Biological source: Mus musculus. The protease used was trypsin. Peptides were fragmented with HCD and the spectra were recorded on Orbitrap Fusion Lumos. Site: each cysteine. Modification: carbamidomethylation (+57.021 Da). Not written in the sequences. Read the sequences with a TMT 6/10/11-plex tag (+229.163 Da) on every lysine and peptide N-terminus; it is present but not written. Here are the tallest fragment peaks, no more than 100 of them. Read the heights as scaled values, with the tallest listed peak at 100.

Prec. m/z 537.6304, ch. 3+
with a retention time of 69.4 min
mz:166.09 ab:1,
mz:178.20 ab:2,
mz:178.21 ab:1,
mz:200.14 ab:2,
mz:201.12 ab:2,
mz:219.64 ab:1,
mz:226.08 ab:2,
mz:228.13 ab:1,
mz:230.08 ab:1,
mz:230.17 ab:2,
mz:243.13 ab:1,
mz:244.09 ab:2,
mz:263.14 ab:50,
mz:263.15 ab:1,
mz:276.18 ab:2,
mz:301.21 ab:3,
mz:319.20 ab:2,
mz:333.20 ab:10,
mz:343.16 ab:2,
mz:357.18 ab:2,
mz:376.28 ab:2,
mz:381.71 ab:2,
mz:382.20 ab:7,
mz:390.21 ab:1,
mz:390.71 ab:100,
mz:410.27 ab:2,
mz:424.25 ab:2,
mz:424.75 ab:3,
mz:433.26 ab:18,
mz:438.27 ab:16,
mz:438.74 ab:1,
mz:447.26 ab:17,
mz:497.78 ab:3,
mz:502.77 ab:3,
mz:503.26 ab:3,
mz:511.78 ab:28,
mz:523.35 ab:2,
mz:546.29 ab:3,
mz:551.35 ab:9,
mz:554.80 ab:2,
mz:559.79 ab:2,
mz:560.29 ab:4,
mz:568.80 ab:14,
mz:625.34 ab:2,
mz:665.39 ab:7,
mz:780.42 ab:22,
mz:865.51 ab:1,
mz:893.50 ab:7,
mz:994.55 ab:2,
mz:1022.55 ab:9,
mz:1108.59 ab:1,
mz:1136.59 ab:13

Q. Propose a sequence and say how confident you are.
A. AHLNDLENIVPF [99%]

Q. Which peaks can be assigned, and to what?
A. 166.09 is y1+, 263.14 is y2+, 301.21 is b1+, 438.27 is b2+, 219.64 is b2++, 551.35 is b3+, 276.18 is b3++, 665.39 is b4+, 333.20 is b4++, 780.42 is b5+, 390.71 is b5++, 893.50 is b6+, 447.26 is b6++, 1022.55 is b7+, 511.78 is b7++, 1136.59 is b8+, 568.80 is b8++, 625.34 is b9++, 381.71 is b5-H2O++, 382.20 is b5-NH3++, 438.74 is b6-NH3++, 502.77 is b7-H2O++, 503.26 is b7-NH3++, 559.79 is b8-H2O++, 560.29 is b8-NH3++, 410.27 is a2+, 523.35 is a3+, 865.51 is a6+, 994.55 is a7+, 1108.59 is a8+, 200.14 is int(LN-CO), 226.08 is int(EN-H2O), 228.13 is int(LN), 230.08 is int(ND), 243.13 is int(LE), 244.09 is int(EN), 343.16 is int(LND), 357.18 is int(LEN), 424.25 is int(NIVP), 230.17 is cleaved tag

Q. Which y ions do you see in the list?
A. y1 and y2.

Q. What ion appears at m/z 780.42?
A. m/z 780.42 corresponds to b5+, i.e. the first 5 residues (AHLND), charge 1+.

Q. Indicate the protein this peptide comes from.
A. Microsomal glutathione S-transferase 1 (Mgst1, Q91VS7), residues 75 to 86.

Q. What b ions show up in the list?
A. b1, b2, b3, b4, b5, b6, b7, b8 and b9.